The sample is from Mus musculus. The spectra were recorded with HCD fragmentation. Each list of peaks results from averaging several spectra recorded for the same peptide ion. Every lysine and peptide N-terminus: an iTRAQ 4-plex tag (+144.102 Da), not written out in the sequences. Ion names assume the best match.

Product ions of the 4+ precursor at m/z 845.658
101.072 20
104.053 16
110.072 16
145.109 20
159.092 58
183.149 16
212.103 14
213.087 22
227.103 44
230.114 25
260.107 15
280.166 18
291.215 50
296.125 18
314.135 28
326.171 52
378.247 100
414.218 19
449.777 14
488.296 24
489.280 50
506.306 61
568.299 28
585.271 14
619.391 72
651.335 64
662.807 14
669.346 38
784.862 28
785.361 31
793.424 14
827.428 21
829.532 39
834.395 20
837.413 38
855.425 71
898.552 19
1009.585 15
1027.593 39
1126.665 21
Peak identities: 291.215 y1; 378.247 y2; 506.306 y3; 619.391 y4; 829.532 y6; 568.299 b4; 669.346 b5; 855.425 b6; 784.862 b13 2+; 834.395 b14 2+; 488.296 y3-H2O; 489.280 y3-NH3; 898.552 y7-H3PO4; 449.777 y7-H3PO4 2+; 1027.593 y8-H3PO4; 1126.665 y9-H3PO4; 651.335 b5-H2O; 326.171 b5-H2O 2+; 837.413 b6-H2O; 662.807 b11-H2O 2+; 827.428 a6; 212.103 int TQ-H2O; 213.087 int PD; 227.103 int PE; 230.114 int TQ; 260.107 int MQ; 296.125 int PDT-H2O; 314.135 int PDT; 585.271 int PEVMQ; 101.072 imm Q; 104.053 imm M; 110.072 imm H; 159.092 imm W; 145.109 tag ion; 785.361 b13 2+ M+1
Candidate: GHTQTWPDTSSPEVMQTQVES(ph)PLLQSK, probability 99%
Modified residues: phosphorylation on S21 | Share of listed intensity explained: 94% | Protein match: Serine/arginine repetitive matrix protein 2 (Srrm2, Q8BTI8) | Location: 1028-1054